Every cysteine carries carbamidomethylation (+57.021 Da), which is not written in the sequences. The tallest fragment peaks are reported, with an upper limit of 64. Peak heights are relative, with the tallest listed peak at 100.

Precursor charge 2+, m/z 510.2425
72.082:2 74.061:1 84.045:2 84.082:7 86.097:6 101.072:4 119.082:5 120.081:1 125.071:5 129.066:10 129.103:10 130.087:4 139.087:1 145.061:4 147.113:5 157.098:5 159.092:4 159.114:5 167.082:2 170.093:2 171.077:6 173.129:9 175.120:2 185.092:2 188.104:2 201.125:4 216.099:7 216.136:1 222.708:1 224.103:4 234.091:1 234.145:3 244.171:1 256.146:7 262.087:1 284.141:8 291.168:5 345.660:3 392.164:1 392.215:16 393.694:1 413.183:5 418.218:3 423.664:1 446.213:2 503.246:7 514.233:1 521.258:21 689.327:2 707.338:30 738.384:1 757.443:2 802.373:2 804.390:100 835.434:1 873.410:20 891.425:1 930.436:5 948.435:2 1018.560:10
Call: AGSPWETGSK (confidence 99%)
Modified residues: none
Chemical formula: C44H66N12O16
Theoretical neutral mass: 1018.4720 Da
Cleavages seen: 8 of 9
Neutral mass: 1018.470 Da
Matched peaks: y1+ 147.113 | y2+ 234.145 | y3+ 291.168 | y4+ 392.215 | y5+ 521.258 | y6+ 707.338 | y7+ 804.390 | y8+ 891.425 | y8++ 446.213 | b2+ 129.066 | b3+ 216.099 | y1-H2O+ 129.103 | y1-NH3+ 130.087 | y2-H2O+ 216.136 | y5-H2O+ 503.246 | y6-H2O+ 689.327 | y6-NH3++ 345.660 | y7-H2O++ 393.694 | y8-H2O+ 873.410 | y9-H2O+ 930.436 | a2+ 101.072 | a3+ 188.104 | int(GS) 145.061 | int(SP-CO) 157.098 | int(SP-H2O) 167.082 | int(SP) 185.092 | int(PW-CO) 256.146 | int(PW) 284.141 | int(PWE) 413.183 | int(PWET) 514.233 | T immonium 74.061 | E-H2O immonium 84.045 | K-NH3 immonium 84.082 | W immonium 159.092

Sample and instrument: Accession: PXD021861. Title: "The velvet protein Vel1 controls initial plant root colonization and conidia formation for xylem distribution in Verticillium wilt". Material from Verticillium dahliae JR2 was analysed. Sample details: strain: JR2; material: mycelium; medium: potato dextrose medium; time: 72 h growth; extract: GFP-Trap affinity pull-down. Digested with trypsin. Data acquired on Q Exactive HF. Multiply charged fragments may be listed at their singly charged m/z, since the data were charge-deconvoluted.